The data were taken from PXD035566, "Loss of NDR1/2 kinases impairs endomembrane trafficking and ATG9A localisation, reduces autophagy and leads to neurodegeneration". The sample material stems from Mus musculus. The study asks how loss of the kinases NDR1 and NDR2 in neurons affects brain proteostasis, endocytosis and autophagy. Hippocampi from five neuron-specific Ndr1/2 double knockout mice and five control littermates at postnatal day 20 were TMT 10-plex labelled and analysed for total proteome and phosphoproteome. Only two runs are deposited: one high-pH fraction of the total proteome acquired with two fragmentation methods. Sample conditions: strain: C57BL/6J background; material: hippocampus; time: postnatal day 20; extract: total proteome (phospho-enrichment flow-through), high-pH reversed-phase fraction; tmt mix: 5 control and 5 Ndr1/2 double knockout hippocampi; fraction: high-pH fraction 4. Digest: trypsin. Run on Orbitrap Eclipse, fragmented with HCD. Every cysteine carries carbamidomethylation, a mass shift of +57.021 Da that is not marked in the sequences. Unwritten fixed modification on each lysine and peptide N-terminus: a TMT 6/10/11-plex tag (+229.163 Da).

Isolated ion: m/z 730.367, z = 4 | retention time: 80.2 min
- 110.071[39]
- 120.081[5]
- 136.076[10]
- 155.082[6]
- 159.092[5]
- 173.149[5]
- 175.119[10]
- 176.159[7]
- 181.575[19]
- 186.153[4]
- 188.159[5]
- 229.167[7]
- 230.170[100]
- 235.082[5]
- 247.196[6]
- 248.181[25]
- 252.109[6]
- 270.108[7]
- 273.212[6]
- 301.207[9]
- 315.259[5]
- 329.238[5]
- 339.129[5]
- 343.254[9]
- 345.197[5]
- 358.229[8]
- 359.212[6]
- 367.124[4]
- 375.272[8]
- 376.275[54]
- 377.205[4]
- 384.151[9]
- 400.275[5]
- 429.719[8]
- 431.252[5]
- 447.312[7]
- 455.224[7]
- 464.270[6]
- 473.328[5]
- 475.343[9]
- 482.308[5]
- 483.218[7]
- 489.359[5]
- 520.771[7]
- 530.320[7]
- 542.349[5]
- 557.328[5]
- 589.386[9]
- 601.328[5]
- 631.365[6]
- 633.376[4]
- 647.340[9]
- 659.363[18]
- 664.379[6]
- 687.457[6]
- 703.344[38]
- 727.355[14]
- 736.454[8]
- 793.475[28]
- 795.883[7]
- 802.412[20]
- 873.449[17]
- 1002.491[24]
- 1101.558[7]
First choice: QTEDVAEVLNHCASSNWSERK 99%
Mods: only the fixed ones
Elemental formula: C117[13C]8H198N34[15N]2O42S
Theoretical neutral mass: 2917.4394 Da
Backbone bonds with an ion: 10 of 20
Taxon: Mus musculus
Precursor neutral mass: 2917.439 Da
Residues whose order the peaks leave open: T2-D4, L9-N10, A13-R20
Peak labels: 376.275: y1, 647.340: y9++, 727.355: y10++, 795.883: y11++, 358.229: b1, 703.344: b4, 802.412: b5, 873.449: b6, 1002.491: b7, 1101.558: b8, 110.071: imm H, 159.092: imm W, 230.170: tag ion